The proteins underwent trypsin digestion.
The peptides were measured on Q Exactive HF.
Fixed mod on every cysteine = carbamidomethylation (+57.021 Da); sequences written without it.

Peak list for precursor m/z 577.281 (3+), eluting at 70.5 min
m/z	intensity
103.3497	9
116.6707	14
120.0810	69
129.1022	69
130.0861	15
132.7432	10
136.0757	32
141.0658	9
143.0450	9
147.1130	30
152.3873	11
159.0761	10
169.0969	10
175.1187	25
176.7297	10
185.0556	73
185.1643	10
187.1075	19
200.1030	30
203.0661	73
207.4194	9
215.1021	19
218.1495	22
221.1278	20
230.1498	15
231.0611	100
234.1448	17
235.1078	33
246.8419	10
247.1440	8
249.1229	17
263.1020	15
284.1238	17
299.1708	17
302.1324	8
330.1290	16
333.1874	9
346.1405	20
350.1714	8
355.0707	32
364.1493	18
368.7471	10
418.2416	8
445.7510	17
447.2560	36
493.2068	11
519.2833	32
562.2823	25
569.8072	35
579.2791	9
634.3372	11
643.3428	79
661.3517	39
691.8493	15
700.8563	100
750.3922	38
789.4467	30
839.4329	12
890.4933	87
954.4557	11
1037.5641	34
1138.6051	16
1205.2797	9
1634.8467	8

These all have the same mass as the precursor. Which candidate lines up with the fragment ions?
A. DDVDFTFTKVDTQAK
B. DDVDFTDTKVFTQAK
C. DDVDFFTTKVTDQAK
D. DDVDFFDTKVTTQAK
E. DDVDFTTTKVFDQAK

DDVDFTFTKVDTQAK, candidate A.

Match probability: 99%
Ions assigned:
120.0810 → F immonium
129.1022 → y1-H2O+
130.0861 → y1-NH3+
147.1130 → y1+
187.1075 → int. DV-CO
200.1030 → int. QA
203.0661 → a2+
215.1021 → int. DV
218.1495 → y2+
221.1278 → int. FT-CO
230.1498 → int. TK
231.0611 → b2+
235.1078 → int. DF-CO
249.1229 → int. FT
263.1020 → int. DF
302.1324 → a3+
330.1290 → b3+
346.1405 → int. DFT-H2O
350.1714 → int. TFT
364.1493 → int. DFT
445.7510 → y8++
447.2560 → y4+
519.2833 → y9++
562.2823 → y5+
569.8072 → y10++
634.3372 → y11-H2O++
643.3428 → y11++
661.3517 → y6+
691.8493 → y12-H2O++
700.8563 → y12++
750.3922 → y13++
789.4467 → y7+
890.4933 → y8+
1037.5641 → y9+
1138.6051 → y10+